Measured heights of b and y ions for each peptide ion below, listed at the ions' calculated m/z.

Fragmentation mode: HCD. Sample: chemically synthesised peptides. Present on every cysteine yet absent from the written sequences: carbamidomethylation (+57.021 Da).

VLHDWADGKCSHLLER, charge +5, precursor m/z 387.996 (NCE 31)
175.119	60	y1
213.160	2	b2
233.126	2	b4^2
304.162	32	y2
334.198	29	y5^2
348.187	7	y8^3
350.219	6	b3
367.194	55	y9^3
377.714	12	y6^2
405.536	7	y10^3
417.246	100	y3
457.729	58	y7^2
465.246	6	b4
491.242	3	y12^3
521.777	10	y8^2
529.584	4	y13^3
530.330	80	y4
550.287	43	y9^2
575.271	13	y14^3
607.801	31	y10^2
643.320	32	y11^2
667.389	18	y5
736.359	3	y12^2
754.421	28	y6
793.873	6	y13^2
914.451	33	y7

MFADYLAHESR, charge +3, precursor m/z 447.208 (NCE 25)
175.119	2	y1
262.151	6	y2
264.630	3	y4^2
279.116	11	b2
300.148	2	y5^2
356.690	4	y6^2
391.194	5	y3
438.222	16	y7^2
495.736	17	y8^2
528.253	14	y4
531.254	100	y9^2
599.290	21	y5
604.788	78	y10^2
712.374	7	y6
875.437	3	y7
990.464	4	y8

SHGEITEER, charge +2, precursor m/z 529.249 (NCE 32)
175.119	11	y1
225.098	64	b2
282.120	7	b3
304.162	18	y2
411.162	7	b4
433.204	2	y3
485.733	32	y8^2
524.246	3	b5
534.252	9	y4
647.336	13	y5
754.337	2	b7
776.378	12	y6
833.400	100	y7
883.379	1	b8

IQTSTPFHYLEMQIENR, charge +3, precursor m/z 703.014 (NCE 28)
175.119	4	y1
242.150	34	b2
289.162	5	y2
343.198	6	b3
418.204	6	y3
531.289	7	y4
594.806	1	b10^2
659.327	17	b11^2
666.822	9	y10^2
740.356	2	y11^2
788.877	29	b13^2
790.388	12	y6
839.406	11	y13^2
882.922	15	y14^2
919.430	12	y7
933.446	100	y15^2
997.475	6	y16^2
1032.514	12	y8
1195.578	11	y9
1332.636	2	y10

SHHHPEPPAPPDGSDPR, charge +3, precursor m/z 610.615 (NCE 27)
175.119	2	y1
225.098	5	b2
272.172	100	y2
362.157	2	b3
363.159	5	b6^2
411.686	17	b7^2
420.696	36	y8^2
460.212	5	b8^2
495.731	23	b9^2
499.216	16	b4
504.741	2	y10^2
531.252	2	y5
544.257	7	b10^2
553.267	23	y11^2
650.297	2	b12^2
725.311	33	b6
743.332	17	y7
779.837	38	b15^2
803.374	4	y15^2
840.385	16	y8
990.454	49	b9
1008.474	4	y10

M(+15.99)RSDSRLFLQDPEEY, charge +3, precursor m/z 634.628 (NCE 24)
182.081	68	y1
311.124	8	y2
505.248	4	b8^2
506.203	4	b4
537.219	7	y4
561.790	7	b9^2
625.819	32	b10^2
652.246	2	y5
683.333	100	b11^2
731.859	9	b12^2
796.380	79	b13^2
860.902	89	b14^2

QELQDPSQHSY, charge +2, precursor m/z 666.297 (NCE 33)
182.081	5	y1
258.108	51	b2
269.113	10	y2
359.661	9	y6^2
371.193	31	b3
406.172	63	y3
499.251	2	b4
534.231	7	y4
575.760	3	b10^2
614.278	3	b5
621.263	12	y5
718.315	100	y6
833.342	22	y7
961.401	6	y8
1074.485	13	y9
1203.528	2	y10

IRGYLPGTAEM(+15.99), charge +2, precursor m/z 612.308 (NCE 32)
166.053	76	y1
270.192	4	b2
295.096	19	y2
350.711	2	b6^2
366.133	10	y3
429.745	6	b8^2
465.264	2	b9^2
467.181	3	y4
490.277	14	b4
603.361	100	b5
621.255	51	y6
700.414	3	b6
734.339	2	y7
757.436	13	b7
858.483	23	b8
929.520	36	b9
1058.563	38	b10

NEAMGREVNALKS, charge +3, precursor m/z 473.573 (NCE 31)
106.050	24	y1
234.145	93	y2
244.093	69	b2
315.130	24	b3
347.229	14	y3
418.266	12	y4
444.206	3	b8^2
458.764	3	y8^2
487.275	68	y9^2
501.227	4	b9^2
532.309	18	y5
552.795	84	y10^2
588.314	100	y11^2
652.835	13	y12^2

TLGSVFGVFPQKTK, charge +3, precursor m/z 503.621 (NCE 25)
215.139	16	b2
248.160	2	y2
301.187	2	y5^2
374.721	2	y6^2
452.766	2	y8^2
526.300	10	y9^2
575.835	4	y10^2
601.367	11	y5
619.351	4	y11^2
647.861	100	y12^2
662.351	1	b7
704.403	7	y13^2
748.435	6	y6
847.504	1	y7
904.525	6	y8
1051.594	3	y9

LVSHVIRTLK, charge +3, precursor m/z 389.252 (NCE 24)
147.113	7	y1
213.160	8	b2
260.197	1	y2
365.253	2	y6^2
433.782	17	y7^2
437.251	1	b4
453.780	2	b8^2
477.298	100	y8^2
517.346	2	y4
526.832	42	y9^2
630.430	11	y5
729.498	17	y6
866.557	1	y7

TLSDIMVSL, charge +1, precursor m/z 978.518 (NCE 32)
215.139	44	b2
219.134	12	y2
302.171	12	b3
417.198	100	b4
530.282	35	b5
661.323	23	b6